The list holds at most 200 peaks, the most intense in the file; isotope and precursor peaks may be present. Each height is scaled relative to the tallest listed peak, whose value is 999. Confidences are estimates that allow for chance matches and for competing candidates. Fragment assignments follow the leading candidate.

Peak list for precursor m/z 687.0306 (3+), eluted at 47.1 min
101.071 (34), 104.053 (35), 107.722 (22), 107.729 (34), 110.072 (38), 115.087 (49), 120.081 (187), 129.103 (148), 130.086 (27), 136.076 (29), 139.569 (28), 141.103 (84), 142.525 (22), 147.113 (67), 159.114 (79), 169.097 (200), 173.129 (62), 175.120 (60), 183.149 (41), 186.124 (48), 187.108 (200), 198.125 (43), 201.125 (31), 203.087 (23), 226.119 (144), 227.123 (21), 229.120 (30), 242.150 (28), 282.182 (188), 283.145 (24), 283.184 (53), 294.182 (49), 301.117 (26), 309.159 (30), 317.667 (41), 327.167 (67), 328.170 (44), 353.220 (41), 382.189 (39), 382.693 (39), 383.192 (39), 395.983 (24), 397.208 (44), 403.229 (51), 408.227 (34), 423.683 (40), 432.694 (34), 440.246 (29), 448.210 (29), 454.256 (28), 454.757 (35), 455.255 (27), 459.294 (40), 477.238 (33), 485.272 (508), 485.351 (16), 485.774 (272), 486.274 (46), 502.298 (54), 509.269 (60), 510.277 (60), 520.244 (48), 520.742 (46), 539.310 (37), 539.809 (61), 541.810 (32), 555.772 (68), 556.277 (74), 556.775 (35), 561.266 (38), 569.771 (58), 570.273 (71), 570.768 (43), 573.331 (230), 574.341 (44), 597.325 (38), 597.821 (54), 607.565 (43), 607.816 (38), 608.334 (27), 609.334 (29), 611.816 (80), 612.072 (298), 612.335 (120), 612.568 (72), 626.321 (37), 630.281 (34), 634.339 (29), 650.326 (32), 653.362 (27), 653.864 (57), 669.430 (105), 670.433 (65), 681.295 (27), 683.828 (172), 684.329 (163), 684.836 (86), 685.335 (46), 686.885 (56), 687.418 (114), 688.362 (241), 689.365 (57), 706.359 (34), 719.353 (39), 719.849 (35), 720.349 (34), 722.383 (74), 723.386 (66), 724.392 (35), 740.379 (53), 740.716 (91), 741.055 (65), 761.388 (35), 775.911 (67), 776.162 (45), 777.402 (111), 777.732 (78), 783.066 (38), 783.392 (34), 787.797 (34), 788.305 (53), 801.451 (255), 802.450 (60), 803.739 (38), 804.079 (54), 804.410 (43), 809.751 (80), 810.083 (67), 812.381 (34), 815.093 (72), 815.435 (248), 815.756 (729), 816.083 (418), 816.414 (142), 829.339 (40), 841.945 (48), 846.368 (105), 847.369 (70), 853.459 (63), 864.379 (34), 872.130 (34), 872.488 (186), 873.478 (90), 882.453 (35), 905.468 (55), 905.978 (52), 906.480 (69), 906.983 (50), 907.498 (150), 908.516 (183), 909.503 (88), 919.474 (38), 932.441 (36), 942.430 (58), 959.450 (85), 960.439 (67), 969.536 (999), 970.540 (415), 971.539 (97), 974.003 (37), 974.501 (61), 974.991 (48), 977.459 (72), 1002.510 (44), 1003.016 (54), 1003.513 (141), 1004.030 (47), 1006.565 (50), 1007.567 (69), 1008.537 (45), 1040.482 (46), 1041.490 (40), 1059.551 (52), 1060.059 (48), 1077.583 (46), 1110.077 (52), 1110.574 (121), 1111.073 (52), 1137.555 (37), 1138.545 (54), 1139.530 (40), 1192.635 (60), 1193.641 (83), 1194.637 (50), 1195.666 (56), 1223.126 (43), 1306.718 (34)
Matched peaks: 120.08: F immonium | 175.12: y1 | 282.18: IPA internal | 283.18: IPA internal M+1 | 301.12: EGN internal | 397.21: PALD internal | 403.23: y3 | 477.24: b4 | 485.27: y9++ | 485.77: y9++ M+1 | 486.27: y9++ M+2 | 502.30: y4 | 541.81: y10++ | 573.33: y5 | 630.28: b6-H2O | 801.45: y7 | 802.45: y7 M+1 | 846.37: b8-H2O | 847.37: b8-H2O M+1 | 864.38: b8 | 872.49: y8 | 959.45: b9-H2O | 960.44: b9-NH3 | 969.54: y9 | 970.54: y9 M+1 | 971.54: y9 M+2 | 977.46: b9
Suggested sequence: FSIEGNESLIPALDAVVER
Estimated probability: 90%
Not ruled out: none close
Modifications: none
Calculated monoisotopic mass: 2058.0633 Da
Precursor error: +3.2 ppm
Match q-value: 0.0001
Protein match: oxoglutarate dehydrogenase (succinyl-transferring) (Celly_1820, F0RC09)
Position in protein: 207-225
Organism: Cellulophaga lytica
Observed mass: 2058.070 Da

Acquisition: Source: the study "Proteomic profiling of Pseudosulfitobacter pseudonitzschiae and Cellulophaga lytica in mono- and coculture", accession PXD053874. The study covers Cellulophaga lytica and Pseudosulfitobacter pseudonitzschiae. Recorded for this sample: material: cells from agar colonies; medium: RMAR agar (1.2% agar). The enzyme used for digestion was trypsin. The peptide ions were fragmented by HCD; the mass spectrometer was Orbitrap Exploris 480.